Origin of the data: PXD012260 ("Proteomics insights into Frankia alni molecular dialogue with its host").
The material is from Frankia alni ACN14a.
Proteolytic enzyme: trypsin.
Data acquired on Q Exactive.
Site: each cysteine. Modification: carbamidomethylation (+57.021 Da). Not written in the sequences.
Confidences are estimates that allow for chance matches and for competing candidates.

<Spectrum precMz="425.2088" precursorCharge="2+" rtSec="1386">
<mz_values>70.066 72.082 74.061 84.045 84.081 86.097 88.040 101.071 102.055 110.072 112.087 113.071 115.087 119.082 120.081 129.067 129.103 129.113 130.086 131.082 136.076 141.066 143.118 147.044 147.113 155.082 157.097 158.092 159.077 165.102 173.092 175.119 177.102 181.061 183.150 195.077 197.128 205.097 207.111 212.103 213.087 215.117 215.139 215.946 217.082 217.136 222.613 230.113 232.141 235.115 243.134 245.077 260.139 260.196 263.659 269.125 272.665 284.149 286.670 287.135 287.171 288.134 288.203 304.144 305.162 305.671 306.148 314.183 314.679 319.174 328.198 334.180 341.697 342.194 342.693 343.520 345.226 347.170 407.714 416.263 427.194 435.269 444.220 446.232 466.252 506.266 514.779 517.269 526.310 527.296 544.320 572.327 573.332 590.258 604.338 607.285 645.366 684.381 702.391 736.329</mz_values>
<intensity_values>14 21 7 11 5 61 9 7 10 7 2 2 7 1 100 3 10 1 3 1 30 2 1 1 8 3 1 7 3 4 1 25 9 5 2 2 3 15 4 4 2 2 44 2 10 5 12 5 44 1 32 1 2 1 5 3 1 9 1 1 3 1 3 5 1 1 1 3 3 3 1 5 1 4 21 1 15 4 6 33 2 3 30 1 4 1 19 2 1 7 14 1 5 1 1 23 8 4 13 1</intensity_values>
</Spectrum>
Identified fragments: 70.066 is P immonium | 84.045 is E-H2O immonium | 86.097 is L/I immonium | 88.040 is D immonium | 102.055 is E immonium | 112.087 is R-NH3 immonium | 129.113 is R immonium | 136.076 is Y immonium | 158.092 is y1-NH3 | 175.119 is y1 | 215.139 is a2 | 222.613 is y4^2 | 232.141 is y2 | 243.134 is b2 | 304.144 is y5^2 | 347.170 is y3 | 427.194 is y4-NH3 | 444.220 is y4 | 590.258 is y5-NH3 | 607.285 is y5 | 736.329 is y6
Sequences that fit:
#1 LEYPDGR (0.99)
Modified residues: none | Monoisotopic mass: 848.4028 Da | Precursor mass error: +0.3 ppm | Explained intensity: 43% | Bond coverage: 6 of 6 | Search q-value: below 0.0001 | Protein match: ChrR-like cupin domain-containing protein (FRAAL3379, Q0RKD5) | Residues: 21-27 | Organism: Frankia alni | Observed mass: 848.403 Da | Stretches of unproven order: none
Apparently also in the isolation window: FGTQAGLR, 2+, precursor 425.23. Ions: 205.097 is b2 | 288.203 is y2 | 306.148 is b3 | 345.226 is y3 | 416.263 is y4 | 544.320 is y5 | 645.366 is y6 | 702.391 is y7